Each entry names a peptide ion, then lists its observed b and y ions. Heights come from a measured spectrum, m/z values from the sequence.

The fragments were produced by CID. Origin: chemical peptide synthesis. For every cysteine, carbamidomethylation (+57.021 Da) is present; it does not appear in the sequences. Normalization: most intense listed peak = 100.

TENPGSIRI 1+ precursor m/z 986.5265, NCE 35
288.203, 1 = y(2);
345.140, 1 = b(3);
401.287, 2 = y(3);
442.193, 1 = b(4);
488.319, 1 = y(4);
499.215, 1 = b(5);
545.341, 2 = y(5);
586.247, 1 = b(6);
642.393, 21 = y(6);
699.331, 4 = b(7);
756.436, 100 = y(7);
855.432, 17 = b(8);
885.479, 2 = y(8)

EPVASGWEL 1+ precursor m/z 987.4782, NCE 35
326.171, 1 = b(3);
397.208, 7 = b(4);
447.224, 5 = y(3);
484.240, 6 = b(5);
504.245, 6 = y(4);
541.262, 11 = b(6);
591.277, 23 = y(5);
662.314, 47 = y(6);
727.341, 74 = b(7);
761.383, 9 = y(7);
856.384, 100 = b(8);
858.436, 3 = y(8)

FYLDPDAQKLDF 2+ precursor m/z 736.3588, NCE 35
281.113, 9 = y(2);
311.139, 39 = b(2);
394.197, 2 = y(3);
424.223, 11 = b(3);
467.237, 12 = y(8)++;
522.292, 13 = y(4);
524.751, 1 = y(9)++;
539.250, 47 = b(4);
581.293, 7 = y(10)++;
596.306, 5 = b(10)++;
636.303, 2 = b(5);
650.351, 4 = y(5);
653.819, 88 = b(11)++;
662.825, 6 = y(11)++;
721.388, 6 = y(6);
751.330, 4 = b(6);
822.367, 6 = b(7);
836.415, 3 = y(7);
933.468, 100 = y(8);
950.425, 13 = b(8);
1048.495, 33 = y(9);
1078.520, 9 = b(9);
1161.579, 22 = y(10);
1191.604, 20 = b(10);
1306.631, 3 = b(11);
1324.642, 1 = y(11)

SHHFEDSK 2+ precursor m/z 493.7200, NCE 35
147.113, 1 = y(1);
225.098, 57 = b(2);
234.145, 57 = y(2);
239.611, 1 = y(4)++;
313.145, 1 = y(5)++;
349.172, 4 = y(3);
362.157, 8 = b(3);
377.151, 1 = b(6)++;
381.674, 2 = y(6)++;
450.204, 11 = y(7)++;
478.214, 8 = y(4);
509.226, 2 = b(4);
625.283, 23 = y(5);
638.268, 7 = b(5);
753.295, 99 = b(6);
762.342, 100 = y(6);
840.327, 3 = b(7)

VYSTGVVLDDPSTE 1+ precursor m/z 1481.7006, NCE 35
433.193, 3 = y(4);
508.240, 1 = b(5);
548.220, 4 = y(5);
607.309, 6 = b(6);
663.247, 1 = y(6);
706.377, 13 = b(7);
776.331, 21 = y(7);
819.461, 13 = b(8);
875.399, 28 = y(8);
934.488, 23 = b(9);
974.468, 4 = y(9);
1031.489, 27 = y(10);
1049.515, 100 = b(10);
1132.537, 6 = y(11);
1146.568, 3 = b(11);
1219.569, 17 = y(12);
1233.600, 8 = b(12);
1334.647, 30 = b(13);
1382.632, 2 = y(13)

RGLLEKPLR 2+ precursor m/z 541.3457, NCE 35
175.119, 19 = y(1);
214.130, 2 = b(2);
257.179, 1 = y(4)++;
285.174, 1 = b(5)++;
288.203, 4 = y(2);
327.214, 5 = b(3);
349.221, 2 = b(6)++;
378.242, 1 = y(6)++;
385.256, 11 = y(3);
397.748, 3 = b(7)++;
434.784, 3 = y(7)++;
440.298, 27 = b(4);
454.290, 6 = b(8)++;
463.295, 15 = y(8)++;
513.351, 100 = y(4);
569.341, 67 = b(5);
642.393, 7 = y(5);
697.436, 23 = b(6);
755.477, 8 = y(6);
794.488, 3 = b(7);
868.561, 9 = y(7);
907.572, 43 = b(8);
925.583, 34 = y(8)

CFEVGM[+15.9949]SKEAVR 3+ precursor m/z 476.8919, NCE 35
173.116, 1 = y(3)++;
175.119, 4 = y(1);
274.187, 2 = y(2);
301.685, 2 = y(5)++;
308.106, 13 = b(2);
345.201, 5 = y(6)++;
345.224, 5 = y(3);
418.718, 10 = y(7)++;
437.149, 13 = b(3);
447.229, 53 = y(8)++;
474.267, 1 = y(4);
496.763, 27 = y(9)++;
536.217, 4 = b(4);
542.726, 2 = b(9)++;
561.285, 100 = y(10)++;
578.244, 4 = b(10)++;
593.239, 3 = b(5);
602.362, 3 = y(5);
627.778, 1 = b(11)++;
634.819, 12 = y(11)++;
689.394, 1 = y(6);
740.274, 1 = b(6);
827.306, 1 = b(7);
836.429, 1 = y(7);
893.451, 1 = y(8);
992.519, 1 = y(9);
1084.444, 1 = b(9)

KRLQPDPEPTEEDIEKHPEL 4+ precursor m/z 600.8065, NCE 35
208.455, 1 = y(5)+++;
208.471, 1 = b(5)+++;
246.813, 1 = b(6)+++;
248.132, 1 = y(4)++;
251.469, 1 = y(6)+++;
261.145, 1 = y(2);
263.677, 1 = b(4)++;
279.164, 1 = b(7)+++;
285.203, 1 = b(2);
289.164, 1 = y(7)+++;
312.179, 1 = y(5)++;
312.203, 1 = b(5)++;
322.179, 1 = b(8)+++;
327.506, 1 = y(8)+++;
358.197, 12 = y(3);
369.716, 47 = b(6)++;
370.521, 23 = y(9)+++;
376.701, 3 = y(6)++;
398.287, 1 = b(3);
413.535, 1 = y(10)+++;
418.243, 1 = b(7)++;
431.226, 1 = b(11)+++;
433.243, 4 = y(7)++;
447.217, 1 = y(11)+++;
474.240, 2 = b(12)+++;
479.568, 7 = y(12)+++;
482.764, 10 = b(8)++;
490.756, 3 = y(8)++;
495.256, 2 = y(4);
522.583, 1 = y(13)+++;
526.346, 9 = b(4);
531.291, 5 = b(9)++;
550.277, 1 = b(14)+++;
555.277, 44 = y(9)++;
581.814, 1 = b(10)++;
593.276, 1 = y(15)+++;
593.292, 1 = b(15)+++;
619.799, 1 = y(10)++;
623.351, 3 = y(5);
623.399, 3 = b(5);
625.627, 1 = y(16)+++;
635.990, 1 = b(16)+++;
646.336, 4 = b(11)++;
670.322, 2 = y(11)++;
710.857, 6 = b(12)++;
714.027, 1 = b(18)+++;
718.849, 51 = y(12)++;
738.426, 24 = b(6);
752.394, 7 = y(6);
757.041, 6 = b(19)+++;
758.041, 2 = y(19)+++;
768.370, 14 = b(13)++;
783.370, 2 = y(13)++;
824.912, 2 = b(14)++;
831.896, 100 = y(14)++;
835.478, 1 = b(7);
865.478, 1 = y(7);
889.410, 4 = y(15)++;
889.434, 4 = b(15)++;
937.936, 3 = y(16)++;
953.481, 3 = b(16)++;
964.521, 4 = b(8);
980.505, 1 = y(8);
1058.508, 1 = y(18)++;
1061.574, 3 = b(9);
1070.537, 1 = b(18)++;
1109.547, 1 = y(9);
1136.558, 1 = y(19)++;
1162.621, 1 = b(10);
1238.590, 1 = y(10);
1291.664, 1 = b(11);
1339.638, 1 = y(11);
1420.707, 1 = b(12);
1436.690, 1 = y(12);
1535.734, 1 = b(13);
1565.733, 1 = y(13);
1648.818, 1 = b(14)

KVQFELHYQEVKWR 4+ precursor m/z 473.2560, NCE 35
175.119, 2 = y(1);
181.103, 1 = y(2)++;
228.171, 6 = b(2);
239.806, 1 = y(5)+++;
245.150, 3 = y(3)++;
252.152, 1 = b(4)++;
282.492, 1 = y(6)+++;
294.684, 77 = y(4)++;
294.833, 77 = b(7)+++;
316.674, 1 = b(5)++;
349.187, 1 = b(8)+++;
356.229, 1 = b(3);
359.206, 1 = y(5)++;
361.198, 28 = y(2);
373.216, 1 = b(6)++;
382.533, 33 = y(8)+++;
420.228, 100 = y(9)+++;
423.235, 3 = y(6)++;
441.745, 5 = b(7)++;
463.242, 1 = y(10)+++;
467.910, 1 = b(11)+++;
489.293, 17 = y(3);
503.298, 2 = b(4);
504.767, 30 = y(7)++;
512.265, 12 = y(11)+++;
523.277, 2 = b(8)++;
554.951, 6 = y(12)+++;
572.635, 1 = b(13)+++;
573.296, 37 = y(8)++;
587.306, 4 = b(9)++;
588.362, 87 = y(4);
629.838, 11 = y(9)++;
632.340, 14 = b(5);
651.828, 57 = b(10)++;
694.359, 9 = y(10)++;
701.362, 4 = b(11)++;
717.404, 3 = y(5);
745.424, 5 = b(6);
765.409, 1 = b(12)++;
767.894, 47 = y(11)++;
831.923, 3 = y(12)++;
845.463, 2 = y(6);
881.457, 1 = y(13)++;
882.483, 1 = b(7);
1008.526, 1 = y(7);
1045.547, 1 = b(8);
1145.585, 1 = y(8);
1302.648, 1 = b(10)